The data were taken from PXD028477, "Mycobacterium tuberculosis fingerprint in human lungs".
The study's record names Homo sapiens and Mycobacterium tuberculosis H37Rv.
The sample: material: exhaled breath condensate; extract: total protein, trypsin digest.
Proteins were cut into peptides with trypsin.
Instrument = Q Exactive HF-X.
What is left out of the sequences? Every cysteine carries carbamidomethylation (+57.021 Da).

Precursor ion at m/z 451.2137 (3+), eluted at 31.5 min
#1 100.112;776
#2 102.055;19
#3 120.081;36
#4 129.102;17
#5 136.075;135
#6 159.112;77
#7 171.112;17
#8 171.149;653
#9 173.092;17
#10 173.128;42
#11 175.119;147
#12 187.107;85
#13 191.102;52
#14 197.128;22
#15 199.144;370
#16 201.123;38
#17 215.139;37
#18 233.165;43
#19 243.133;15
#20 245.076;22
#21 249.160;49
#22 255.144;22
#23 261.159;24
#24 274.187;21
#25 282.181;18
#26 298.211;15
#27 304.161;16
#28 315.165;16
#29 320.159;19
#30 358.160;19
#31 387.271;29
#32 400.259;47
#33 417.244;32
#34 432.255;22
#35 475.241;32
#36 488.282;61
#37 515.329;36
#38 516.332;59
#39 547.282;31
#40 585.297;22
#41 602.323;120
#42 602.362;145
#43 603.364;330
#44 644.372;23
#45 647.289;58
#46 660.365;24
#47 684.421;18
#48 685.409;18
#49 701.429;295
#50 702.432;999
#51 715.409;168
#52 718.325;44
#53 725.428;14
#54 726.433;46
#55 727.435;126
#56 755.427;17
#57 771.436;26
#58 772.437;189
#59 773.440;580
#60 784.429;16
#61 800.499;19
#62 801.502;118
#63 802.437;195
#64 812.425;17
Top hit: YLEDLAGDYHR
Probability: 0.90
Also possible: none
Modifications: none; Formula: C60H86N16O20; Mass error: -0.9 ppm; Matched intensity: 7%; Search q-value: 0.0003; Protein: Arginine--tRNA ligase (argS, P9WFW5); Protein positions: 492-502; Taxon: Mycobacterium tuberculosis; Observed mass: 1350.619 Da
Explained peaks:
mz,ion
102.055,immonium E
136.075,immonium Y
175.119,y1
249.160,a2
475.241,y3
647.289,y5
718.325,y6
Another precursor seems to contribute: VVVSQLVR/2 at m/z 450.29, with b2 199.144, y2 274.187, b3 298.211, y3 387.271, y4 515.329, y5 602.362, y6 701.429, y7 800.499